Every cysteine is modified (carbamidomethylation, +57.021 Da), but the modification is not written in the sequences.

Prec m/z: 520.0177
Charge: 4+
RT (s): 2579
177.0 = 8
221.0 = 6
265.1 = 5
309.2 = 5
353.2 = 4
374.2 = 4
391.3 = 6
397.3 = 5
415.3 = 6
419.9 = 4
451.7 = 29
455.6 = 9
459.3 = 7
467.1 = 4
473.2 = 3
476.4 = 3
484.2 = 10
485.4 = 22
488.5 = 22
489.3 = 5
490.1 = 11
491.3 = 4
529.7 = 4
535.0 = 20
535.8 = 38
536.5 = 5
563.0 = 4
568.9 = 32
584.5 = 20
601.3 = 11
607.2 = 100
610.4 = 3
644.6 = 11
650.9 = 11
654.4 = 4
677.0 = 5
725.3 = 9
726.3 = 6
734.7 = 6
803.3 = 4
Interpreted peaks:
ion	m/z
b3	374.2
y6^2+	391.3
y12^3+	451.7
b8^2+	455.6
b4	473.2
y8^2+	485.4
y13^3+	490.1
y9^2+	535.0
y14^3+	535.8
y15^3+	568.9
y10^2+	584.5
y16^3+	607.2
b5	610.4
y5	644.6
y17^3+	650.9
y12^2+	677.0
b6	725.3
y13^2+	734.7
Proposed sequence: (+27.99)-VMDVHDGKVVSTHEQVLR
Certainty: good
Calculated mass: 2076.0422 Da
Mass error: -0.3 ppm
Bond coverage: 11 of 17
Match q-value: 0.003
Residues whose order the peaks leave open: G7-K8, S11-T12, E14-R18

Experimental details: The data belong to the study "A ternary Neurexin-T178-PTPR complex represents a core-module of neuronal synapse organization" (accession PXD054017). Species listed for the study: Mus musculus and Rattus norvegicus. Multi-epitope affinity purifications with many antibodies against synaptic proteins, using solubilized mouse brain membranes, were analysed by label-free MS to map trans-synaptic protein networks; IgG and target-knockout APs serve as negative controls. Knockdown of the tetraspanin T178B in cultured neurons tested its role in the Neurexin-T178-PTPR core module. Cleaved with trypsin. Fragment m/z values are accurate only to about 0.5.